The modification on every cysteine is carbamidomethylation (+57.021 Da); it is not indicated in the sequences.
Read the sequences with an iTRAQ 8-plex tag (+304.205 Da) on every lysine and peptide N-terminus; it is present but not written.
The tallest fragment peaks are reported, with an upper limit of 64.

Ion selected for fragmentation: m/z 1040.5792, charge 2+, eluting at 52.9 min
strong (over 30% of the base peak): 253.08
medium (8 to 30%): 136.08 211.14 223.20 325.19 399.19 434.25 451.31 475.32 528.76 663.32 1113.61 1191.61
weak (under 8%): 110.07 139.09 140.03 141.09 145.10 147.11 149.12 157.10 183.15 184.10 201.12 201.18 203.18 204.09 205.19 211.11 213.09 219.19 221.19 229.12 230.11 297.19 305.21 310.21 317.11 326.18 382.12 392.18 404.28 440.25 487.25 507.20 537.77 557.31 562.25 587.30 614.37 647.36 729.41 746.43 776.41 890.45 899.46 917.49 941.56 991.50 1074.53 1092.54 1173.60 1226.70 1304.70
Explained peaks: 230.11: y2+ +NP, 440.25: y4+ +PL, 404.28: b1+ +V, 475.32: b2+ +A, 917.49: b6+, 1113.61: b8+ +PV, 1226.70: b9+ +L, 213.09: y2-NH3+, 325.19: y3-H2O+, 326.18: y3-NH3+
First choice: VAPEESPVLLTEAPLNP - 85%
PTMs: only the fixed ones; Observed mass: 2079.144 Da; Stretches of unproven order: P3-S6, P7-V8, L10-A13, P14-L15, N16-P17

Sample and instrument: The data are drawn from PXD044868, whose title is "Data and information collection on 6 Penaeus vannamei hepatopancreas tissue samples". The sample comes from Penaeus vannamei. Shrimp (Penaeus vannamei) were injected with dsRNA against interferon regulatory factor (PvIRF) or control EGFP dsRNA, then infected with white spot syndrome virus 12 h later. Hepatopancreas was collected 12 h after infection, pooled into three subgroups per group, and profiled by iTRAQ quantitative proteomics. Sample details: material: hepatopancreas; treatment: white spot syndrome virus infection; time: 12 h post infection. Digestion was done with trypsin. The instrument in this experiment was Q Exactive HF.